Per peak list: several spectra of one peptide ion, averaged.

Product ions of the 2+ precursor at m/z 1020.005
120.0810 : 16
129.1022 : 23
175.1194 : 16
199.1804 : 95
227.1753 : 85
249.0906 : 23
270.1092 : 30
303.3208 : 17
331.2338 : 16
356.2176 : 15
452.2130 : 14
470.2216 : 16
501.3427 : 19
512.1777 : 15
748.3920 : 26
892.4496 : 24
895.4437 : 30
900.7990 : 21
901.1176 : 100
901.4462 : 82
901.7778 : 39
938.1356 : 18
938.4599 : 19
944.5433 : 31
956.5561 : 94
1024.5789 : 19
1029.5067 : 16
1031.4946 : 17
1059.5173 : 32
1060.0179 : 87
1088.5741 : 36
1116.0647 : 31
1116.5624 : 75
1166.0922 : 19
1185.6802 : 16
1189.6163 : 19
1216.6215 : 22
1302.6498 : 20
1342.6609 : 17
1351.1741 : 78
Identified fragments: 331.2338 y_3 +ALK, 501.3427 y_5 +GL, 944.5433 y_9, 1185.6802 y_11 +QL, 249.0906 b_2 +M(+15.99)T, 129.1022 y_1-H2O
Potential peptides:
  M(+15.99)TESELM(+15.99)QLSEQVGLALK: very likely
Calculated monoisotopic mass: 2037.9962 Da; Order not fixed by the main ion series: M1-T2, E3-M7, Q8-L9, S10-V13, G14-L15, A16-K18

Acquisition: The origin of the sample is Escherichia coli. Which fragmentation method? HCD.